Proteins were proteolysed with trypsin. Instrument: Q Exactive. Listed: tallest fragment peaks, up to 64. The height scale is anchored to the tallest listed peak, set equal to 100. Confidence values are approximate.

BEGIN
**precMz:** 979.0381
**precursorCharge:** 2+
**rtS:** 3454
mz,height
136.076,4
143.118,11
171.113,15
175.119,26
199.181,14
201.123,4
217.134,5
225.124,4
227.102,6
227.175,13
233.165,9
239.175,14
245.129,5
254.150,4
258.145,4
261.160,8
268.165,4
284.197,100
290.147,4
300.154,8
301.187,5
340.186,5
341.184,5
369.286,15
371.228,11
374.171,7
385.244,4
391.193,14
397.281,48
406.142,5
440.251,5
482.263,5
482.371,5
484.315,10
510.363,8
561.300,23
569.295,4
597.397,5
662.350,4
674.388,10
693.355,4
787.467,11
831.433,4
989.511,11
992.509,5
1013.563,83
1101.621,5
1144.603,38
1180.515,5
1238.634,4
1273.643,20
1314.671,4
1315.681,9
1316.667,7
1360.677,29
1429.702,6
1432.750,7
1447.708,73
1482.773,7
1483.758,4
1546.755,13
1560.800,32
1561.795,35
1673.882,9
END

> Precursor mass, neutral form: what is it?
That works out to 1956.062 Da: (m/z − 1.00728) × 2.

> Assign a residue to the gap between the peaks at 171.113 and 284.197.
Measured gap 113.084 versus residue mass 113.084: a match to leucine or isoleucine (L/I).

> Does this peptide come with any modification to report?
No modification to report.

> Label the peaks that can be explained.
* 175.119 = y1 +R
* 290.147 = y2 +D
* 391.193 = y3 +T
* 561.300 = y5 +GI
* 674.388 = y6 +L
* 787.467 = y7 +L
* 1013.563 = y9 +PE
* 1144.603 = y10 +M
* 1273.643 = y11 +E
* 1360.677 = y12 +S
* 1447.708 = y13 +S
* 1560.800 = y14 +I
* 1673.882 = y15 +I
* 171.113 = b2 +GI
* 284.197 = b3 +I
* 397.281 = b4 +I
* 510.363 = b5 +I
* 597.397 = b6 +S
* 374.171 = y3-NH3
* 1429.702 = y13-H2O
* 143.118 = a2
* 369.286 = a4
* 482.371 = a5
* 199.181 = int(II-CO)
* 201.123 = int(IS)
* 227.102 = int(PE)
* 227.175 = int(II)
* 340.186 = int(PEL)
* 385.244 = int(LGIT)
* 1561.795 = y14 M+1

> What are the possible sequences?
GIIIISSEMPELLGITDR
Confidence: very strong, 99%
Alternative assignments: none in contention
Probably co-isolated: FLSQPFFVAEVFTGSPGK, charge 2, m/z 979.51; its peaks: b2 261.160, y3 301.187, y7 693.355, y10 992.509, y12 1238.634